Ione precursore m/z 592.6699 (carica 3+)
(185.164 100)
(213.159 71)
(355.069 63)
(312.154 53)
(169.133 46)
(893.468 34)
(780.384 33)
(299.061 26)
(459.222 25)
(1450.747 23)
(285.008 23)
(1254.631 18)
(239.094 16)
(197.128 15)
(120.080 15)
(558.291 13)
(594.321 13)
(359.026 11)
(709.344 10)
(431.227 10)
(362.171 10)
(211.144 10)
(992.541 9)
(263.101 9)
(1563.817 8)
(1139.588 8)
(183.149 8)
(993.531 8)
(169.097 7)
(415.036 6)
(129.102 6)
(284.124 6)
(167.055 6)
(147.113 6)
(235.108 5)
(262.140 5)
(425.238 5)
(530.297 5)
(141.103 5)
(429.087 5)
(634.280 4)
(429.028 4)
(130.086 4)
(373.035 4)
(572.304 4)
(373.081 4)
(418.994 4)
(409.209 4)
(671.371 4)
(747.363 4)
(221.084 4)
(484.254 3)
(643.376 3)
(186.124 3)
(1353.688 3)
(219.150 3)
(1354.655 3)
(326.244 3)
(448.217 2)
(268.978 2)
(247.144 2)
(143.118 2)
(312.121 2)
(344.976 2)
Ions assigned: 147.113 [y1], 262.140 [y2], 409.209 [y3], 594.321 [y4], 709.344 [y5], 780.384 [y6], 893.468 [y7], 992.541 [y8], 1139.588 [y9], 1254.631 [y10], 1353.688 [y11], 1450.747 [y12], 484.254 [y12^3+], 1563.817 [y13], 213.159 [b2], 326.244 [b3], 129.102 [y1-H2O], 130.086 [y1-NH3], 185.164 [a2], 169.133 [internal-PV-CO], 183.149 [internal-LP-CO], 197.128 [internal-PV], 211.144 [internal-LP], 219.150 [internal-FV-CO], 235.108 [internal-DF-CO], 247.144 [internal-FV], 263.101 [internal-DF], 312.154 [internal-PVD], 362.171 [internal-VDF], 425.238 [internal-LPVD], 448.217 [internal-DK[Carbamidomethyl]F], 459.222 [internal-PVDF], 558.291 [internal-PVDFV], 671.371 [internal-PVDFVI], 120.080 [imm(F)]
Ranking:
#1 IVLPVDFVIADK[Carbamidomethyl]FDK - strong, 90%
Formula: C85H134N18O23
Calculated mass: 1774.9869 Da
Precursor error: +0.5 ppm
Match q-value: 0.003
From protein: Phosphoglycerate kinase (DASC09_031200, A0AAV5QN90)
Precursor neutral mass: 1774.988 Da

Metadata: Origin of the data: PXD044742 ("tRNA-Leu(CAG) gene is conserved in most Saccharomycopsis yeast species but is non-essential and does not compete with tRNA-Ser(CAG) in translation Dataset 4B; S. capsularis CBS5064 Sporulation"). Organism: Saccharomycopsis capsularis. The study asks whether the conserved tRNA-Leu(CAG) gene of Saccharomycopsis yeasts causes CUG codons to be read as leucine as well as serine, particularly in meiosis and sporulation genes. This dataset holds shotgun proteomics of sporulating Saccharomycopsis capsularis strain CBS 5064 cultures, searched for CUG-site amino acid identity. Recorded for this sample: strain: CBS 5064; material: cells; treatment: sporulation conditions; medium: YM agar; time: 24 days at 25 °C. The protease here was trypsin. Spectra were acquired on Q Exactive. Processing: isotope clusters collapsed and converted to charge 1; other peaks left as measured.